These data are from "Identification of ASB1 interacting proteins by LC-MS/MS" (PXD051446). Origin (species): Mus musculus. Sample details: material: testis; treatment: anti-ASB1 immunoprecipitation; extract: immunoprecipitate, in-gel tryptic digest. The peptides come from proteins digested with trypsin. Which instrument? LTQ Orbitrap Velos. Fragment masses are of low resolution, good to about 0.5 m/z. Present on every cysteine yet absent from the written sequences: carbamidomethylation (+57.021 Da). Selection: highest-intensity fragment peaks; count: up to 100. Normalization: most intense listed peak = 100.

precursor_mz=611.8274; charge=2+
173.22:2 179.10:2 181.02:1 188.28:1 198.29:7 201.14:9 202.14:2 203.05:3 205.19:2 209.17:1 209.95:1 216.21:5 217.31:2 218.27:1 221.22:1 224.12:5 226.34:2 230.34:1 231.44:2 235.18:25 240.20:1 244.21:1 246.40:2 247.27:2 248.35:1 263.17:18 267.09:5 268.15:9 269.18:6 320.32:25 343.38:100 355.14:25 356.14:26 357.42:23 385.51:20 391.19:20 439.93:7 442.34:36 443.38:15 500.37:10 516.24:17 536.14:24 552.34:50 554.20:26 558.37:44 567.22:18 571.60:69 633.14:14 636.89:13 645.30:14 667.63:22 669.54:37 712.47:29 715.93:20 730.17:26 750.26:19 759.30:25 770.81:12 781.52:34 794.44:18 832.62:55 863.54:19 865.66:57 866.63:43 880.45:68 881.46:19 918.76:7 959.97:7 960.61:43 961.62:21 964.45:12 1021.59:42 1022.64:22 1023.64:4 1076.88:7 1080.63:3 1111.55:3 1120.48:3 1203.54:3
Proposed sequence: DFGAYNIVPVK
Match confidence: 0.99
Elemental formula: C58H87N13O16
Mass error: +0.7 ppm
Protein: Predicted gene 15229 (Gm15229, A0ABJ3HNY8)
Protein positions: 78-88
Taxon: Mus musculus
Ion assignments:
m/z 235.18: a2
m/z 263.17: b2
m/z 320.32: b3
m/z 343.38: y3
m/z 391.19: b4
m/z 442.34: y4
m/z 443.38: y4 isotope
m/z 554.20: b5
m/z 669.54: y6
m/z 781.52: b7
m/z 832.62: y7
m/z 863.54: b8-NH3
m/z 880.45: b8
m/z 881.46: b8 isotope
m/z 960.61: y9
m/z 961.62: y9 isotope
m/z 1076.88: b10